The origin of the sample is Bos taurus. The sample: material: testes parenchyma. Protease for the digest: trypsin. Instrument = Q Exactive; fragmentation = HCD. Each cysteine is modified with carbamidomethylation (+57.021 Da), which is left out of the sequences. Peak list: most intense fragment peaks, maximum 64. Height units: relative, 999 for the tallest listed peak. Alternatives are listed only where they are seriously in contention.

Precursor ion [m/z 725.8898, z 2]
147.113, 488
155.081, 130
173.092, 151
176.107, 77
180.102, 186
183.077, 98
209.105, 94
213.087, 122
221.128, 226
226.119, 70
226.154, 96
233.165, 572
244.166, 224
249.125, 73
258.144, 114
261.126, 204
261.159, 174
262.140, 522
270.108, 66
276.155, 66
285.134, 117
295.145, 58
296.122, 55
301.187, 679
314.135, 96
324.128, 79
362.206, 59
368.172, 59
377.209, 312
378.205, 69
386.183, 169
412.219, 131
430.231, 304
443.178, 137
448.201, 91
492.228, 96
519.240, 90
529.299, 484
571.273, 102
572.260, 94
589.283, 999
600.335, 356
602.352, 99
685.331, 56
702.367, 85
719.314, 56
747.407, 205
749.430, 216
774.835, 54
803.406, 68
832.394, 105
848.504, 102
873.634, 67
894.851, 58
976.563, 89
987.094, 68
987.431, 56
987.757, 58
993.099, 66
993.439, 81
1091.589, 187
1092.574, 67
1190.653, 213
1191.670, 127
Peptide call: LM[+15.9949]VDQVFTQVVR
Assignment confidence: 0.90
Calculated monoisotopic mass: 1449.7650 Da; Error: +0.0 ppm; Matched intensity: 12%; Cleavages seen: 6 of 11; Neutral mass: 1449.765 Da; Order not shown by the fragments: L1-M2, T8-R12
Interpreted peaks:
  602.352 y5
  749.430 y6
  848.504 y7
  976.563 y8
  1091.589 y9
  1190.653 y10
  261.126 b2
  685.331 b6-NH3
  832.394 b7-NH3